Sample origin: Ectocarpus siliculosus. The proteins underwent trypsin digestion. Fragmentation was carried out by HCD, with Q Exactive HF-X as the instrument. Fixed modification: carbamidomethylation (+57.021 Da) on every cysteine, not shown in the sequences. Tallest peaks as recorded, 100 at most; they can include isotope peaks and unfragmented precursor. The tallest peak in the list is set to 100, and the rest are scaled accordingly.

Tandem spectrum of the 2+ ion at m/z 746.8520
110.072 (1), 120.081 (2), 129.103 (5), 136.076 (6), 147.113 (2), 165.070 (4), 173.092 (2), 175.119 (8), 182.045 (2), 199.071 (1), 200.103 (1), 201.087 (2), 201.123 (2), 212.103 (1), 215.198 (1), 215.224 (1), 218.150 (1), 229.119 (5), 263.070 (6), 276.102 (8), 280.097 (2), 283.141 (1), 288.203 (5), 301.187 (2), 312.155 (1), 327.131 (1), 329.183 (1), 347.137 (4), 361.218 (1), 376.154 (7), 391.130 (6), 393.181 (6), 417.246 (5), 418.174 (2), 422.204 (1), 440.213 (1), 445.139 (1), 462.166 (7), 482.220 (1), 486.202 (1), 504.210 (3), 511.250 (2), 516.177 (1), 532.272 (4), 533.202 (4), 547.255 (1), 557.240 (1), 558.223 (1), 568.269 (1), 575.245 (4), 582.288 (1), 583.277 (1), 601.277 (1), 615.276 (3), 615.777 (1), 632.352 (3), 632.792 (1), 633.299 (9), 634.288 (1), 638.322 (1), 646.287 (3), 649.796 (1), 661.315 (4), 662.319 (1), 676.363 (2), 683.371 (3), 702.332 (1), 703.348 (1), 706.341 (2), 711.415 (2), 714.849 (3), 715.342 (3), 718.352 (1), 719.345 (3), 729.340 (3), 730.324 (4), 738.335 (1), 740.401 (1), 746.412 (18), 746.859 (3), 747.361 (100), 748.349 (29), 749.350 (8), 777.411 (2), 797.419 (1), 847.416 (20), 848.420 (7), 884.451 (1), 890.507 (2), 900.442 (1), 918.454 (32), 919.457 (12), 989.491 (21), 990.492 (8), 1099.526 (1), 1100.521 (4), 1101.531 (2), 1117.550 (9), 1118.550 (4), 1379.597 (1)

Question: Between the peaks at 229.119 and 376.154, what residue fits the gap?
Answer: The spacing of 147.035 matches methionine (M) with oxidation, whose residue mass is 147.035.

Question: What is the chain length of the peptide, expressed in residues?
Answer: It has 13 residues.

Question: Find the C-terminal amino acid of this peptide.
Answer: That is arginine (R).

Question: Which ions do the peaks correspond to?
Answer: 175.119 (y1) | 288.203 (y2) | 417.246 (y3) | 532.272 (y4) | 661.315 (y5) | 847.416 (y7) | 918.454 (y8) | 989.491 (y9) | 1117.550 (y10) | 632.792 (y11++) | 229.119 (b2) | 376.154 (b3) | 504.210 (b4) | 575.245 (b5) | 646.287 (b6) | 900.442 (y8-H2O) | 1100.521 (y10-NH3) | 312.155 (b3-CH4SO) | 440.213 (b4-CH4SO) | 486.202 (b4-H2O) | 511.250 (b5-CH4SO) | 557.240 (b5-H2O) | 558.223 (b5-NH3) | 582.288 (b6-CH4SO) | 201.123 (a2) | 547.255 (a5) | 714.849 (p-CH4SO++) | 738.335 (p-NH3++) | 200.103 (internal QA) | 263.070 (internal DM(+15.99)) | 276.102 (internal M(+15.99)Q) | 329.183 (internal AAVS) | 347.137 (internal M(+15.99)QA) | 391.130 (internal DM(+15.99)Q) | 418.174 (internal M(+15.99)QAA) | 462.166 (internal DM(+15.99)QA) | 662.319 (y5 iso1) | 848.420 (y7 iso1) | 919.457 (y8 iso1) | 990.492 (y9 iso1) | 1101.531 (y10-NH3 iso1) | 1118.550 (y10 iso1)

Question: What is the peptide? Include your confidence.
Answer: IDM(+15.99)QAAVSEDELR
Posterior probability: 99%
Runners-up: none close